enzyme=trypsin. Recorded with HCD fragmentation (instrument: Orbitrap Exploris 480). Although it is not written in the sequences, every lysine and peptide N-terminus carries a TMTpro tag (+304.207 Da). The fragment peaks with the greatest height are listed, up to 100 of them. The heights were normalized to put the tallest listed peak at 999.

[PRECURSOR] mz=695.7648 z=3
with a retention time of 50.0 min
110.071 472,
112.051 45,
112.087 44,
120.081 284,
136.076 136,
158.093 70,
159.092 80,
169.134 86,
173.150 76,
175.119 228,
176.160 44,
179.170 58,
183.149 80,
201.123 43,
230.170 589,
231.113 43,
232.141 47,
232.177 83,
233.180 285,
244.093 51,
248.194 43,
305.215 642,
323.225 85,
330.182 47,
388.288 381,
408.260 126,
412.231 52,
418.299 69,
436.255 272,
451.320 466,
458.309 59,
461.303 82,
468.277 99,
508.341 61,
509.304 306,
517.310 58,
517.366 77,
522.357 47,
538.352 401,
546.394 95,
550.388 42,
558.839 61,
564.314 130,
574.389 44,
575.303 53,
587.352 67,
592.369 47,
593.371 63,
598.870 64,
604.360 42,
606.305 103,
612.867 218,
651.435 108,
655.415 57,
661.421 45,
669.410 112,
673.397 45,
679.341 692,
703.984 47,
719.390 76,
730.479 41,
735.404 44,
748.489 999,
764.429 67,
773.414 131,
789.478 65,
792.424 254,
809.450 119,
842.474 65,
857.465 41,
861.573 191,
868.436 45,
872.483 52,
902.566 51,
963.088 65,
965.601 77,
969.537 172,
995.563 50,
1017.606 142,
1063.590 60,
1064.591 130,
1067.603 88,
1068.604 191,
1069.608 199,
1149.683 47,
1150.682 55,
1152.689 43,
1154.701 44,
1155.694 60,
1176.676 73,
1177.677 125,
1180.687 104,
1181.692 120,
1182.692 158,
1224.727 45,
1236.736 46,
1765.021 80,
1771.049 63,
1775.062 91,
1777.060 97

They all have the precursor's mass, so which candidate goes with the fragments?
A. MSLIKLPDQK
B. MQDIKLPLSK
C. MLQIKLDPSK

Answer: B (MQDIKLPLSK). Per candidate, the matched b and y ions number 2 for A, 13 for B and 3 for C.

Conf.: 0.99
Identified fragments:
m/z 748.489: y4
m/z 679.341: b3
m/z 305.215: tag ion
m/z 451.320: y1
m/z 538.352: y2
m/z 436.255: b1
m/z 792.424: b4
m/z 612.867: b5^2
m/z 861.573: y5
m/z 564.314: b2
m/z 408.260: a1
m/z 669.410: b6^2
m/z 651.435: y3
m/z 764.429: a4
m/z 789.478: internal QDIK
m/z 703.984: y7^2
m/z 661.421: internal DIK
m/z 1224.727: b5
m/z 604.360: b5-NH3^2
m/z 730.479: y4-H2O